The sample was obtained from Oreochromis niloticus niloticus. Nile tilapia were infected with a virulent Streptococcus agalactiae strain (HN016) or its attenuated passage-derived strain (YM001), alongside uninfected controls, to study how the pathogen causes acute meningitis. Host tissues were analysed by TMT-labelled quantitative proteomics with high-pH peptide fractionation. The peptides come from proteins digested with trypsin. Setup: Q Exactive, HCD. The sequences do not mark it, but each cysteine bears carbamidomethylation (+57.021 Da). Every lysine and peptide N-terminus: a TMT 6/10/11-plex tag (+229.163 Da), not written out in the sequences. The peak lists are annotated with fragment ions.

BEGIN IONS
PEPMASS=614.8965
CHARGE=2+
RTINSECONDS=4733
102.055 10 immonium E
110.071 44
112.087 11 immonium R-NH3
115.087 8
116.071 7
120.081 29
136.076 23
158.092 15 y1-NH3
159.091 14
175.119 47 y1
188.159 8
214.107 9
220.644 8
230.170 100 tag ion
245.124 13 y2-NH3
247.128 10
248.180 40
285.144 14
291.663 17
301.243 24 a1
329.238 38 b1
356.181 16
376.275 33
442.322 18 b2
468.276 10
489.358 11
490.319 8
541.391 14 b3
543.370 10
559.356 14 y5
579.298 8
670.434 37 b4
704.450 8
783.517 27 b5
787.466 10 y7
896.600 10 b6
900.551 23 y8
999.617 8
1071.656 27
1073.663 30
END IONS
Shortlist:
- VLVEILASR, high, 99%
Molecular formula: C53[13C]4H102N13[15N]O15
Monoisotopic mass: 1227.7754 Da
Mass error: +2.5 ppm
Intensity explained: 51%
Taxon: Oreochromis niloticus
Residues the ladder does not order: A7-S8